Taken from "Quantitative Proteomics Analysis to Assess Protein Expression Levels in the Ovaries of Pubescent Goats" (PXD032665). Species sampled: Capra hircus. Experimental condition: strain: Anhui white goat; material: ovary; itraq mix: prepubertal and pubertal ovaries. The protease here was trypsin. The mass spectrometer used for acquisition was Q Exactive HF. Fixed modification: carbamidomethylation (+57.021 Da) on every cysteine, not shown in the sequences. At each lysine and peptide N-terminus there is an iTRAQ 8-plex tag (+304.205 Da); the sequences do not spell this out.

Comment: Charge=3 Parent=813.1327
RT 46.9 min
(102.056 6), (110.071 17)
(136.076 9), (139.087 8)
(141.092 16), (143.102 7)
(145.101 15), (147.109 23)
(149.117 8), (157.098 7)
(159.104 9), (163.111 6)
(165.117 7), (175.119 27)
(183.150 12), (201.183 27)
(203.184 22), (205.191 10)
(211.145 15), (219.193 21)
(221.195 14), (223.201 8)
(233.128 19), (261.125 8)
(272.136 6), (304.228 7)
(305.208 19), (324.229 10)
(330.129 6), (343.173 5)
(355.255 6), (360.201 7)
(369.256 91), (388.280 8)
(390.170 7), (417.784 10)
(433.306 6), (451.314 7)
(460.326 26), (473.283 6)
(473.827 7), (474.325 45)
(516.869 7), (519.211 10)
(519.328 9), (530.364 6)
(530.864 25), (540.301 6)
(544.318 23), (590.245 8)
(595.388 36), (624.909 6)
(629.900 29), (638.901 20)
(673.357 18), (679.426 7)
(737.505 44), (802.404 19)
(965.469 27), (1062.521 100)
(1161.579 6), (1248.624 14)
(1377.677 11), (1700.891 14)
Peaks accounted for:
175.119 → y1
360.201 → y3
473.283 → y4
544.318 → y5
673.357 → y6
802.404 → y7
965.469 → y8
1062.521 → y9
1161.579 → y10
1248.624 → y11
1377.677 → y12
1700.891 → y15
737.505 → b1
369.256 → b1^2
417.784 → b2^2
474.325 → b3^2
530.864 → b4^2
595.388 → b5^2
638.901 → b6^2
272.136 → y2-NH3
343.173 → y3-NH3
629.900 → b6-H2O^2
679.426 → b7-H2O^2
183.150 → int. PL-CO
211.145 → int. PL
233.128 → int. PY-CO
261.125 → int. PY
324.229 → int. PLL
330.129 → int. EEA
519.211 → int. PYEE
540.301 → int. PLLES
590.245 → int. PYEEA
102.056 → Imm-E
136.076 → Imm-Y
Sequence: KPLLESVPYEEALANR, confident, 99%
Modifications: only the fixed ones
Elemental formula: C96[13C]14H181N27[15N]2O32
Monoisotopic mass: 2436.3838 Da
Mass error: -3.1 ppm
Intensity explained: 67%
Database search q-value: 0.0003
Residues whose order the peaks leave open: A14-N15